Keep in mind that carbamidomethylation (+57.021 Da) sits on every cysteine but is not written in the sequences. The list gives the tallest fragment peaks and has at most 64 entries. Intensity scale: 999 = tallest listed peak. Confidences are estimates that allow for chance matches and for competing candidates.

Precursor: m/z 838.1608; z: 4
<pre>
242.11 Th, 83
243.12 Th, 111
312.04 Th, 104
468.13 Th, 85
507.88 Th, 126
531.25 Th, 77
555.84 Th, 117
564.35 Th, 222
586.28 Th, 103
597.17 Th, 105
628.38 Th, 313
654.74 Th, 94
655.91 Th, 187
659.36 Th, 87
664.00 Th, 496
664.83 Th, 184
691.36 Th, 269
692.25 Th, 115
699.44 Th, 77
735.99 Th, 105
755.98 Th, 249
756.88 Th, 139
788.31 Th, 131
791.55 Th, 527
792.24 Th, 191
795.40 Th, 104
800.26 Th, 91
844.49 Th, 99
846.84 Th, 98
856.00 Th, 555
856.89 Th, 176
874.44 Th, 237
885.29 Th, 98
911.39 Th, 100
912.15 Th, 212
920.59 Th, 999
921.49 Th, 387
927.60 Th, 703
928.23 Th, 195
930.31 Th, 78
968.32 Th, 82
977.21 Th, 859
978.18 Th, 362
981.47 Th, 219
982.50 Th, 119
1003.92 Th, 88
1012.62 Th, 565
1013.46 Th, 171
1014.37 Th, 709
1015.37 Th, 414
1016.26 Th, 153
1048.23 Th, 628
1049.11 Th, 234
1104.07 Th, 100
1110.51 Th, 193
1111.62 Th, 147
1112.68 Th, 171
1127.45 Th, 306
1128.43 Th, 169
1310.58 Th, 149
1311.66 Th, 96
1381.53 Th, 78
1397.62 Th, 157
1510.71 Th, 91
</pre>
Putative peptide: (pyro)-QVEQEKCELQAALEEAEASLEHEEGKILR
Estimated confidence: 0.50
Could also be: (pyro)-QVEQEKCEIQAALEEAEASLEHEEGKILR (prob. 0.50)
The sequence fits with Ile and with Leu.
Observed mass: 3348.614 Da
Annotated peaks, assuming the first:
<pre>
242.11 Th, 83 ?
243.12 Th, 111 ?
312.04 Th, 104 a3
468.13 Th, 85 b4
507.88 Th, 126 b8(2+)
531.25 Th, 77 ?
555.84 Th, 117 ?
564.35 Th, 222 b9(2+)
586.28 Th, 103 y5
597.17 Th, 105 b5
628.38 Th, 313 b10(2+)
654.74 Th, 94 ?
655.91 Th, 187 y11(2+)
659.36 Th, 87 ?
664.00 Th, 496 b11(2+)
664.83 Th, 184 ?
691.36 Th, 269 y12(2+)
692.25 Th, 115 ?
699.44 Th, 77 b12(2+)
735.99 Th, 105 ?
755.98 Th, 249 b13(2+) or y13(2+)
756.88 Th, 139 ?
788.31 Th, 131 ?
791.55 Th, 527 y14(2+)
792.24 Th, 191 ?
795.40 Th, 104 ?
800.26 Th, 91 ?
844.49 Th, 99 y7
846.84 Th, 98 ?
856.00 Th, 555 y15(2+)
856.89 Th, 176 ?
874.44 Th, 237 ?
885.29 Th, 98 b7
911.39 Th, 100 b16-18(2+) or y16-18(2+)
912.15 Th, 212 ?
920.59 Th, 999 y16(2+) or b16(2+)
921.49 Th, 387 ?
927.60 Th, 703 ?
928.23 Th, 195 ?
930.31 Th, 78 ?
968.32 Th, 82 ?
977.21 Th, 859 y17(2+)
978.18 Th, 362 ?
981.47 Th, 219 y8
982.50 Th, 119 y8 13C
1003.92 Th, 88 ?
1012.62 Th, 565 y18(2+)
1013.46 Th, 171 ?
1014.37 Th, 709 b8
1015.37 Th, 414 b8 13C
1016.26 Th, 153 ?
1048.23 Th, 628 y19(2+)
1049.11 Th, 234 ?
1104.07 Th, 100 ?
1110.51 Th, 193 y9
1111.62 Th, 147 y9 13C
1112.68 Th, 171 ?
1127.45 Th, 306 b9
1128.43 Th, 169 b9 13C
1310.58 Th, 149 y11
1311.66 Th, 96 y11 13C
1381.53 Th, 78 y12
1397.62 Th, 157 b12
1510.71 Th, 91 y13 or b13
</pre>

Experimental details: The material is from Homo sapiens. The proteins were cleaved with trypsin. Precursors were fragmented using HCD; instrument: Orbitrap Fusion Lumos. The fragment scans are low resolution (about ±0.5 m/z).